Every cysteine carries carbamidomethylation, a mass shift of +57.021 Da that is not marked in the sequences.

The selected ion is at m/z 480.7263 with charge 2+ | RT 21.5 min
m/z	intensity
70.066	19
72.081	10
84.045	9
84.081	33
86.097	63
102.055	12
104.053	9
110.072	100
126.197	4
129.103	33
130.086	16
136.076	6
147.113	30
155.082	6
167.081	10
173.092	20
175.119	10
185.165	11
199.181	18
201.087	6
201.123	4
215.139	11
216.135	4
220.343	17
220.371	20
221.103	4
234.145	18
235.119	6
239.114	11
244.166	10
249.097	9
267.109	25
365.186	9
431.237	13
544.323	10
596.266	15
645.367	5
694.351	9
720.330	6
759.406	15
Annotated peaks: 147.113 -> y1 +K, 234.145 -> y2 +S, 365.186 -> y3 +M, 267.109 -> b2 +HE, 596.266 -> b5 +SIE, 129.103 -> y1-H2O, 130.086 -> y1-NH3, 216.135 -> y2-H2O, 249.097 -> b2-H2O, 239.114 -> a2, 201.123 -> internal SI, 84.045 -> Imm-E-H2O, 84.081 -> Imm-K-NH3, 86.097 -> Imm-L/I, 102.055 -> Imm-E, 104.053 -> Imm-M, 110.072 -> Imm-H
Putative IDs:
1. HESIEMSK	secure
PTMs: none | Bond coverage: 4 of 7 | Observed mass: 959.438 Da | Residues whose order the peaks leave open: H1-E2, S3-E5

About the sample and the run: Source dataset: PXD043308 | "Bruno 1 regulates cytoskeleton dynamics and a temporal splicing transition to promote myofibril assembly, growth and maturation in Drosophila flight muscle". In terms of species, the sample is from Drosophila melanogaster. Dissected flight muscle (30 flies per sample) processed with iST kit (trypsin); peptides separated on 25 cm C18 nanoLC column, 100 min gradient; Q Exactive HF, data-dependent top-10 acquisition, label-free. Recorded for this sample: material: flight muscle. The proteins were cleaved with trypsin. The measurements used Q Exactive HF as the mass spectrometer and HCD for fragmentation.